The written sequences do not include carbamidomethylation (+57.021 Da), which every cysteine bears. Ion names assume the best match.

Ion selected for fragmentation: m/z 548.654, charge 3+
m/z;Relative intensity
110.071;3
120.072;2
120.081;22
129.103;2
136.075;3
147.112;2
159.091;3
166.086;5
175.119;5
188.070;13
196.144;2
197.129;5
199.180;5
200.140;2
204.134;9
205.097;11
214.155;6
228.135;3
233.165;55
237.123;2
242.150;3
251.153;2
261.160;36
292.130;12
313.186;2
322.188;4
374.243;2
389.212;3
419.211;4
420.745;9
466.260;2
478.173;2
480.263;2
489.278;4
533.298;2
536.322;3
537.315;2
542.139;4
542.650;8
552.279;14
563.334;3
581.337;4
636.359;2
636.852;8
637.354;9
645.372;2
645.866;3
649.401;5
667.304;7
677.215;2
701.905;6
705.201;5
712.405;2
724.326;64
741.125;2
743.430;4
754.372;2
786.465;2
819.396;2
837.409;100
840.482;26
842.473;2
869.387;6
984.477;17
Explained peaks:
- 110.071: imm(H)
- 129.103: y1-H2O
- 147.112: y1
- 204.134: y2
- 214.155: a2
- 242.150: b2
- 313.186: int(LQA)
- 322.188: int(ALH)
- 420.745: y8^2
- 466.260: b4-NH3
- 480.263: y9-H2O^2
- 489.278: y9^2
- 533.298: y5
- 536.322: b5-H2O
- 542.650: parent-H2O^3
- 581.337: y11^2
- 636.359: y12-H2O^2
- 636.852: y12-NH3^2
- 637.354: int(PPLTID)
- 645.372: y12^2
- 649.401: b6-H2O
- 701.905: y13^2
- 712.405: b13-NH3^2
- 743.430: y7
- 786.465: b7-H2O
- 840.482: y8
Top candidate: QILQALHPPLTIDGK
Conf.: 99%
Not ruled out: n/a
Modifications: none
Calculated monoisotopic mass: 1642.9406 Da
Share of listed intensity explained: 23%
Bond coverage: 9 of 14
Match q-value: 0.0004
Protein: RNA-binding protein 10 (RBM10, P98175)
Position in protein: 361-375
Neutral mass: 1642.940 Da
Stretches of unproven order: Q1-I2, A5-L6, P9-L10, T11-D13

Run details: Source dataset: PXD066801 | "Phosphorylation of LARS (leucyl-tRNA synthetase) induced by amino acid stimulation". Source species: Homo sapiens. The sample was digested using trypsin. What were the spectra measured on? Orbitrap Eclipse.